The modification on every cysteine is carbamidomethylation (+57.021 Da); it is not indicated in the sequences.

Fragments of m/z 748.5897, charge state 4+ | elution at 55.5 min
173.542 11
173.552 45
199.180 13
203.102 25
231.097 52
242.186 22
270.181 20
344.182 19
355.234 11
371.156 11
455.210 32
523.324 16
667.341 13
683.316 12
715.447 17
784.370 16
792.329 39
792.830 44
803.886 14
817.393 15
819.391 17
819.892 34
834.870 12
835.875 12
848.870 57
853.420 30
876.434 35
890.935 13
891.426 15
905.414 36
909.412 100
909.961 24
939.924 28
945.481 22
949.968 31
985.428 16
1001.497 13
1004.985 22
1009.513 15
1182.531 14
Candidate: ARPDDLMNMQHCNLLCLPENYQMK (0.90)
Error: -1.1 ppm
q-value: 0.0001
Stretches of unproven order: A1-N13, P18-E19, N20-K24
Matched peaks: y(7)(2+) (455.210), y(5) (683.316), b(13)(2+) (792.329), b(13)(2+) isotope (792.830), b(14)(2+) (848.870), b(15)(2+) (905.414), y(7) (909.412), b(16)(2+) (985.428), y(9) (1182.531)

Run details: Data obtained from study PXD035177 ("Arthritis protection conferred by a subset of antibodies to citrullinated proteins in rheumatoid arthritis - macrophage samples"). The biological source of the sample is Mus musculus. The sample: material: macrophage protein extract; treatment: LPS stimulation overnight; dose: 500 ng/ml LPS; extract: immunoprecipitation with biotinylated monoclonal antibody. Protein cleavage by trypsin. The instrument in this experiment was Orbitrap Fusion Lumos; ions were fragmented by HCD.